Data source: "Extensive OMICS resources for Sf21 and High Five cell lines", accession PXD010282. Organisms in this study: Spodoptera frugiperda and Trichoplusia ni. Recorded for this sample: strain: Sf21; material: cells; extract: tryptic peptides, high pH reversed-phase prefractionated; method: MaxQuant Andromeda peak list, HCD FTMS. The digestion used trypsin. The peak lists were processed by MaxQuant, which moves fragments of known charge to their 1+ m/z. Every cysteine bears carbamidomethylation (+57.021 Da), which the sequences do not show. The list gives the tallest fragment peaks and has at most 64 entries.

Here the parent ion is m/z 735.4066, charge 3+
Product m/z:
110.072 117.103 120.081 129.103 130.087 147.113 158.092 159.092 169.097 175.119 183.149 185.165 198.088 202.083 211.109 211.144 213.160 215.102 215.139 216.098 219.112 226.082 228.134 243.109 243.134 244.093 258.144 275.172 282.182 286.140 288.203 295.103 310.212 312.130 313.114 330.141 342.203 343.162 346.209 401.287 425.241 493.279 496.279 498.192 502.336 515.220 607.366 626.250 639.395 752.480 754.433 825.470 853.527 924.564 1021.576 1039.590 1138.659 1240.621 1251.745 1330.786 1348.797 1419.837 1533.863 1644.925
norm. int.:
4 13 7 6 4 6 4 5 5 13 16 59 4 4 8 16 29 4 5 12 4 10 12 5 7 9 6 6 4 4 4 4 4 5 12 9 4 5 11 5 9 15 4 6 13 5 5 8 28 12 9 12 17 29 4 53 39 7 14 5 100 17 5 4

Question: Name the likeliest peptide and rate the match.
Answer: VLENSQNAPLVDATLHTLLR
Confidence in the match: very high
Close rivals: -

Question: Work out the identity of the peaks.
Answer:
y1: 175.119
y2: 288.203
y3: 401.287
y4: 502.336
y5: 639.395
y6: 752.480
y7: 853.527
y8: 924.564
y9: 1039.590
y10: 1138.659
y11: 1251.745
y12: 1348.797
y13: 1419.837
b2: 213.160
b3: 342.203
y1-NH3: 158.092
y9-H2O: 1021.576
y12-H2O: 1330.786
a2: 185.165
int(AP): 169.097
int(PL-CO): 183.149
int(SQ-H2O): 198.088
int(NS): 202.083
int(PL): 211.144
int(VD): 215.102
int(TL): 215.139
int(SQ): 216.098
int(EN-H2O): 226.082
int(QN): 243.109
int(LE): 243.134
int(EN): 244.093
int(APL): 282.182
int(VDA): 286.140
int(PLV): 310.212
int(NSQ-H2O): 312.130
int(NSQ): 330.141
int(PLVD): 425.241
int(PLVDA): 496.279
immonium H: 110.072

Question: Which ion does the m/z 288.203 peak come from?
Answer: m/z 288.203 = y2; the last 2 residues (LR), charge 1+.

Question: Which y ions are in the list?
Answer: y1, y2, y3, y4, y5, y6, y7, y8, y9, y10, y11, y12 and y13.

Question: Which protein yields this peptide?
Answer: Exportin-1 (LOC118265323, A0A0S2MU13, Spodoptera frugiperda), residues 207 to 226 (not unique: other genes encoding it, 1).

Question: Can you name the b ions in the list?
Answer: b2 and b3.